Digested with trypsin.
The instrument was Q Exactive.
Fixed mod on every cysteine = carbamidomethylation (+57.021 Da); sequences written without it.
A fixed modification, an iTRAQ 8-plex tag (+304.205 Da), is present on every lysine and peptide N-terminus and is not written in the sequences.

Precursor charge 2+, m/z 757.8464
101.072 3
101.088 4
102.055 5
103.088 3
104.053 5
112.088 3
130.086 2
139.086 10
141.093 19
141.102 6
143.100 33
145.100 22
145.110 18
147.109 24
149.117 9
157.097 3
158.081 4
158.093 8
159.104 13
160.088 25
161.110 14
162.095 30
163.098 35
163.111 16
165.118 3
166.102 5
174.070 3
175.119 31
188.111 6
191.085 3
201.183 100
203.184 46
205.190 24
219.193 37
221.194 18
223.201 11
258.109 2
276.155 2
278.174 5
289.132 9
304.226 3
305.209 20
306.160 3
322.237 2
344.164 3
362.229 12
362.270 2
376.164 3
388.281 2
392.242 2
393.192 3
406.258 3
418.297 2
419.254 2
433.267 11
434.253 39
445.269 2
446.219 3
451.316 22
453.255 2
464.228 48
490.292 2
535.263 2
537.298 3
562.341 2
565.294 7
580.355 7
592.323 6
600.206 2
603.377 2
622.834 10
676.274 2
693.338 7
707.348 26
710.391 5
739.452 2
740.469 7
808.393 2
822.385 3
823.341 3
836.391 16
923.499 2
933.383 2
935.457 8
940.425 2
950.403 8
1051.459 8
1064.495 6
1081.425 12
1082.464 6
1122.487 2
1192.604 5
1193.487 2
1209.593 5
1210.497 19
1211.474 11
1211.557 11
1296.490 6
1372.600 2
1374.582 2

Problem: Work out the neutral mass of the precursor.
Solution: (m/z − 1.00728) × 2 = 1513.678 Da.

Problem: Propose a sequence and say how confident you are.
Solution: {"EMQENDASMR": "confident, 99%"}

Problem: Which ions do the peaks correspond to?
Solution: 101.072: imm Q | 102.055: imm E | 104.053: imm M | 112.088: imm R-NH3 | 158.093: y1-NH3 | 175.119: y1 | 289.132: y2-NH3 | 305.209: intact tag | 306.160: y2 | 376.164: y3-NH3 | 393.192: y3 | 406.258: a1 | 434.253: b1 | 446.219: y4-H2O | 464.228: y4 | 537.298: a2 | 565.294: b2 | 676.274: y6-NH3 | 822.385: b4 | 933.383: y8-NH3 | 950.403: y8 | 1051.459: b6 | 1081.425: y9 | 1122.487: b7

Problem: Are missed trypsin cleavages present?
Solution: The peptide contains none.

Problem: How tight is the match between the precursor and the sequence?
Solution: From the calculated m/z, 757.8477, an error of -1.7 ppm follows.

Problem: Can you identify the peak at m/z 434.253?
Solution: That peak, m/z 434.253, is b1: the first residue (E), charge 1+.

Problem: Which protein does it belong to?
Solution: Cytochrome b-c1 complex subunit 1, mitochondrial (UQCRC1, P31930), residues 171 to 180.